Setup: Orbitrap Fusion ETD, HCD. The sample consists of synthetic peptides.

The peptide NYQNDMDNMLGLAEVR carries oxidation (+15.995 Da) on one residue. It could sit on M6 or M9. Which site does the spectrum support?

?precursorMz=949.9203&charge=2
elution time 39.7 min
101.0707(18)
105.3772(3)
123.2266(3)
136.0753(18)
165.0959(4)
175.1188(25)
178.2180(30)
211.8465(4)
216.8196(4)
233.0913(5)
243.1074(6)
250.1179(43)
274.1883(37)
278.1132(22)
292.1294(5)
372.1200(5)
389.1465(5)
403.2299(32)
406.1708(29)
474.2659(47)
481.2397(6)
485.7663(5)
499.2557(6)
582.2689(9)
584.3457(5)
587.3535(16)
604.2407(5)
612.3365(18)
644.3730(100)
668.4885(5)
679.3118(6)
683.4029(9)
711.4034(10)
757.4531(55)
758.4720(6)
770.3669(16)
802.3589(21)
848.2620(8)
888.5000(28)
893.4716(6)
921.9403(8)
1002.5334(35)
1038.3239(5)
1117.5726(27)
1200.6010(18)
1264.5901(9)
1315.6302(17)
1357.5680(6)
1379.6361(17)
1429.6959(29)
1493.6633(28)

Assigned site M6: NYQNDM[Oxidation]DNMLGLAEVR. y(8) at 888.5000, y(9) at 1002.5334 and y(10) at 1117.5726 can be explained by M6 but not by M9.

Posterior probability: 99%
Marked peaks: 644.3730 is y(6); 757.4531 is y(7); 474.2659 is y(4); 250.1179 is a(2); 274.1883 is y(2); 1002.5334 is y(9); 403.2299 is y(3); 406.1708 is b(3); 888.5000 is y(8); 1493.6633 is y(13); 1117.5726 is y(10); 175.1188 is y(1); 278.1132 is b(2); 802.3589 is y(14)-18^2; 1200.6010 is y(11)-64; 136.0753 is imm(Y); 101.0707 is imm(Q); 1379.6361 is y(12); 1315.6302 is y(12)-64; 587.3535 is y(5); 1264.5901 is y(11); 243.1074 is internal QN; 292.1294 is internal YQ; 389.1465 is b(3)-17